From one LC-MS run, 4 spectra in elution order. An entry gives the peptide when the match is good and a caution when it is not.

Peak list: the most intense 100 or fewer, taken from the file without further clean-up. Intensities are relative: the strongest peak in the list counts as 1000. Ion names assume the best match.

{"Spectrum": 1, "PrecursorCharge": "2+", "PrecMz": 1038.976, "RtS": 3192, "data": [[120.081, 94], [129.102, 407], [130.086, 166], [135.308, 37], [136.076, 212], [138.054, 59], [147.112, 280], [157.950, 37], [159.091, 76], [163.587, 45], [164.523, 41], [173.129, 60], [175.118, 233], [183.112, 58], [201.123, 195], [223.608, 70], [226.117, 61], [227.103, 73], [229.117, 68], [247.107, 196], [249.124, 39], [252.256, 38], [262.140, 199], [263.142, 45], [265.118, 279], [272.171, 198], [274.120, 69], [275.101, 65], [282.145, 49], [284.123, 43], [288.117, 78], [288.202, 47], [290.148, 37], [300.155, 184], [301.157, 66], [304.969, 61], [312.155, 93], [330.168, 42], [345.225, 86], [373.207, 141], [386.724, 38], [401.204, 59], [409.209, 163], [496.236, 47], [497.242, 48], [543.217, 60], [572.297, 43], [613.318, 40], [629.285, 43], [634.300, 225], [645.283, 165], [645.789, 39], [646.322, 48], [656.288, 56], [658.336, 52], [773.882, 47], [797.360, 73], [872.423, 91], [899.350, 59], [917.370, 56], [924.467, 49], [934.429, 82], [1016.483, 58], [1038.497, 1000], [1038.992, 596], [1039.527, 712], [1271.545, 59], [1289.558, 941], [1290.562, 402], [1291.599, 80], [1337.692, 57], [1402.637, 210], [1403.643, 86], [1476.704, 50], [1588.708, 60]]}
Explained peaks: 147.11 (y1), 373.21 (y3), 634.30 (y6), 797.36 (y7), 934.43 (y8), 1289.56 (y11), 645.28 (y11++), 1402.64 (y12), 1588.71 (y13), 201.12 (b2), 330.17 (b3), 401.20 (b4), 129.10 (y1-H2O), 130.09 (y1-NH3), 1271.55 (y11-H2O), 183.11 (b2-H2O), 312.16 (b3-H2O), 173.13 (a2), 227.10 (int PE), 274.12 (int SW), 288.12 (int SEA), 136.08 (Imm-Y), 159.09 (Imm-W), 645.79 (y11++ isotope), 1290.56 (y11 isotope), 1403.64 (y12 isotope)
Proposed peptides:
- ISEASWLPEEHYSSSPEK at M+1, 0.99
Mods: none
Residues whose order the peaks leave open: I1-S2, P8-E10, P16-E17

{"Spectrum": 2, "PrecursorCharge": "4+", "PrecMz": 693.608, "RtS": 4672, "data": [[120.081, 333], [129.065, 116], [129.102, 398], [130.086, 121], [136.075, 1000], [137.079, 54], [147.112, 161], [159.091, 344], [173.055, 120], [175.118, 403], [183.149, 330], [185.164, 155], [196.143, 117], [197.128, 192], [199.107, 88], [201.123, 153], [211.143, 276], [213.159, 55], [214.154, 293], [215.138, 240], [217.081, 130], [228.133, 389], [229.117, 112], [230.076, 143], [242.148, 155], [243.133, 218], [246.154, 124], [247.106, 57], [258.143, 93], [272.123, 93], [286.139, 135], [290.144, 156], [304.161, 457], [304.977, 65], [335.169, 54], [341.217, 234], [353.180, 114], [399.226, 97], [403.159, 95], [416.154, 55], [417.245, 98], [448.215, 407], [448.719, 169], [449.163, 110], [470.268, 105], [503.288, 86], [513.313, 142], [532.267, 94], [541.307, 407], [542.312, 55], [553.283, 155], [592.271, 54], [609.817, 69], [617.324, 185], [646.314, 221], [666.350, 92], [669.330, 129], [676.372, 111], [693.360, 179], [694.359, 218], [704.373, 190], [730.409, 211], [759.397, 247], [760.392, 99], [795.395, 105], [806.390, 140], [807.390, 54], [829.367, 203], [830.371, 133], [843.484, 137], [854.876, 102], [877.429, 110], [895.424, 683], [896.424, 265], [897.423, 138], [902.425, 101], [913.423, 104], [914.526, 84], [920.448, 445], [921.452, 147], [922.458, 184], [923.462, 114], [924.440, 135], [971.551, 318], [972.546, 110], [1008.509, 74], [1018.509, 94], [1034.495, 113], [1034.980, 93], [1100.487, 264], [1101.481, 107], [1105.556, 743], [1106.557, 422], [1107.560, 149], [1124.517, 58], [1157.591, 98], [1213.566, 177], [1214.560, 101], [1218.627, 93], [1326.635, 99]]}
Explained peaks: 175.12 (y1), 304.16 (y2), 532.27 (y4), 669.33 (y5), 335.17 (y5++), 895.42 (y7), 448.22 (y7++), 1008.51 (y8), 1105.56 (y9), 553.28 (y9++), 1218.63 (y10), 609.82 (y10++), 470.27 (b4), 829.37 (b7), 1100.49 (b10), 1213.57 (b11), 1326.64 (b12), 272.12 (int VDG), 286.14 (int DGL), 341.22 (int LVQ), 592.27 (int PEHID), 448.72 (y7++ isotope), 830.37 (b7 isotope), 896.42 (y7 isotope), 897.42 (y7 2nd isotope), 1101.48 (b10 isotope), 1106.56 (y9 isotope), 1107.56 (y9 2nd isotope), 1214.56 (b11 isotope)
Proposed peptides:
- KLNNDEN[Deamidated]VDGLLVQLPLPEHIDER, 0.75
- KLN[Deamidated]NDENVDGLLVQLPLPEHIDER, 0.10
- KLNN[Deamidated]DENVDGLLVQLPLPEHIDER, 0.10

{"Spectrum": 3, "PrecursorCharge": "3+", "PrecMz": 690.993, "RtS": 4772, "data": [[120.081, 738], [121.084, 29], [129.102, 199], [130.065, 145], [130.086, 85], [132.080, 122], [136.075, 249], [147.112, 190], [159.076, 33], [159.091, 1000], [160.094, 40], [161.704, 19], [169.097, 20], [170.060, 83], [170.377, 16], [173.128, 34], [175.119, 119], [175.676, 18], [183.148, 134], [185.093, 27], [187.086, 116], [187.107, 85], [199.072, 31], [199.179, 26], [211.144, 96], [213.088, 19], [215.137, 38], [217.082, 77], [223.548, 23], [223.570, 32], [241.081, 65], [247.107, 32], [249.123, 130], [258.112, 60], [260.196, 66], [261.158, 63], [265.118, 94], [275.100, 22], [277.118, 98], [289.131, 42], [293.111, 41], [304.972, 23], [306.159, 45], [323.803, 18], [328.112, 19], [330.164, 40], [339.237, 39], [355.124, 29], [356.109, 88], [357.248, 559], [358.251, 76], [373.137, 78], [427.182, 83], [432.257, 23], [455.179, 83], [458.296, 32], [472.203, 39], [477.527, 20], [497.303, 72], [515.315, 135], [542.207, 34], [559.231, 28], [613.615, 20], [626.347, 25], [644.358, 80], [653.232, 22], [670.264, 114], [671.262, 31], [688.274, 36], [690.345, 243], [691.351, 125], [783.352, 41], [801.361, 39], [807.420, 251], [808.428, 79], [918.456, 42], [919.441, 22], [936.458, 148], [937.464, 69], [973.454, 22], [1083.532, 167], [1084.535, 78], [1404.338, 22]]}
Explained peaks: 147.11 (y1), 260.20 (y2), 357.25 (y3), 458.30 (y4), 515.32 (y5), 644.36 (y6), 807.42 (y7), 936.46 (y8), 1083.53 (y9), 258.11 (b2), 373.14 (b3), 472.20 (b4), 559.23 (b5), 688.27 (b6), 801.36 (b7), 129.10 (y1-H2O), 130.09 (y1-NH3), 339.24 (y3-H2O), 497.30 (y5-H2O), 626.35 (y6-H2O), 918.46 (y8-H2O), 919.44 (y8-NH3), 241.08 (b2-NH3), 355.12 (b3-H2O), 356.11 (b3-NH3), 455.18 (b4-NH3), 542.21 (b5-NH3), 670.26 (b6-H2O), 783.35 (b7-H2O), 159.08 (int GT), 169.10 (int VS-H2O), 183.15 (int PL-CO), 187.11 (int VS), 199.07 (int SE-H2O), 211.14 (int PL), 217.08 (int SE), 249.12 (int FE-CO), 265.12 (int EY-CO), 275.10 (int EY-H2O), 277.12 (int FE), 293.11 (int EY), 330.16 (int SEI), 120.08 (Imm-F), 136.08 (Imm-Y), 159.09 (Imm-W), 121.08 (Imm-F isotope), 160.09 (Imm-W isotope), 358.25 (y3 isotope), 671.26 (b6-H2O isotope), 808.43 (y7 isotope), 937.46 (y8 isotope), 1084.54 (y9 isotope)
Proposed peptides:
- QEDVSEIWFEYEGTPLK at M+1, 0.99
Mods: none
Residues whose order the peaks leave open: Q1-E2

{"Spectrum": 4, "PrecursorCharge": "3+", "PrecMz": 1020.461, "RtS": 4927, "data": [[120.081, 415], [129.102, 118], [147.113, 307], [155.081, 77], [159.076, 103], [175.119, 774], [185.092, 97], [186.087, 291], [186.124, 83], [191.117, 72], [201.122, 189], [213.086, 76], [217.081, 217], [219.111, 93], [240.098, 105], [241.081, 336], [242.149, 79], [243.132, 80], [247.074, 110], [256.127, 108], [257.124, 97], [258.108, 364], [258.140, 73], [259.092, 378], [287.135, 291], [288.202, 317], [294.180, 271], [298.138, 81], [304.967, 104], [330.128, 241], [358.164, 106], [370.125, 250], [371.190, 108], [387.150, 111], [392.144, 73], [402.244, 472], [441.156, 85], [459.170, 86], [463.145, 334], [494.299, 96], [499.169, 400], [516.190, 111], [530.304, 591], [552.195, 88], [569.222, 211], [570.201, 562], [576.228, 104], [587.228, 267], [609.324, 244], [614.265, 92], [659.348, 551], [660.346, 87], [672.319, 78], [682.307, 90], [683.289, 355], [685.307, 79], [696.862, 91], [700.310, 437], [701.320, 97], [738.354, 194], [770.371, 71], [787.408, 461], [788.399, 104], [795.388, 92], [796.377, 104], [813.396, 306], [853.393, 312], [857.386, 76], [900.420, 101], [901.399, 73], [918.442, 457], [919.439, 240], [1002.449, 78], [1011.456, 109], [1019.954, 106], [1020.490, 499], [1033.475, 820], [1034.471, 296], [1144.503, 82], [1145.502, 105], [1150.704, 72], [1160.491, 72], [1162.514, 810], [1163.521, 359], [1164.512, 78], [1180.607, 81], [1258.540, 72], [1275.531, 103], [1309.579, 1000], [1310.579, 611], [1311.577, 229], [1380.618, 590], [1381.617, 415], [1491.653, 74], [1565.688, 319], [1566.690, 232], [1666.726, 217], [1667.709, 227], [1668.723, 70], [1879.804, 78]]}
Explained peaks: 175.12 (y1), 288.20 (y2), 402.24 (y3), 530.30 (y4), 659.35 (y5), 787.41 (y6), 918.44 (y7), 1033.48 (y8), 1162.51 (y9), 1309.58 (y10), 1380.62 (y11), 1565.69 (y13), 1666.73 (y14), 258.11 (b2), 387.15 (b3), 516.19 (b4), 587.23 (b5), 700.31 (b6), 813.40 (b7), 900.42 (b8), 1491.65 (b13), 770.37 (y6-NH3), 1144.50 (y9-H2O), 240.10 (b2-H2O), 241.08 (b2-NH3), 370.13 (b3-NH3), 499.17 (b4-NH3), 569.22 (b5-H2O), 570.20 (b5-NH3), 682.31 (b6-H2O), 683.29 (b6-NH3), 795.39 (b7-H2O), 796.38 (b7-NH3), 1011.46 (b9-H2O), 672.32 (a6), 159.08 (int TG), 186.09 (int GQ), 191.12 (int AF-CO), 201.12 (int LS), 217.08 (int SE), 219.11 (int AF), 247.07 (int DM), 257.12 (int GQA), 259.09 (int EE), 287.14 (int TGQ), 330.13 (int EEA), 392.14 (int FED), 459.17 (int EEEA), 120.08 (Imm-F), 660.35 (y5 isotope), 701.32 (b6 isotope), 919.44 (y7 isotope), 1034.47 (y8 isotope), 1145.50 (y9-H2O isotope), 1163.52 (y9 isotope), 1310.58 (y10 isotope), 1311.58 (y10 2nd isotope), 1381.62 (y11 isotope), 1566.69 (y13 isotope)
Proposed peptides:
- QEEEALLSEM[Oxidation]DVTGQAFEDMQEQNIR at M+3, 0.90
Mods: oxidation on M10
Residues whose order the peaks leave open: Q1-E2, E9-V12, G14-Q15

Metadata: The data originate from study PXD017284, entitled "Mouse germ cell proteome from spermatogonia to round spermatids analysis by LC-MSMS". The sample is from Mus musculus. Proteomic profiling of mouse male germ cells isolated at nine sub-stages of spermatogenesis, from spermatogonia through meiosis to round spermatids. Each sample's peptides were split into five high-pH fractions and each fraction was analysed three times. Sample conditions: material: male germ cells; fraction: fraction 1. The protease used was trypsin. Fragment spectra were generated by HCD and measured on Q Exactive HF.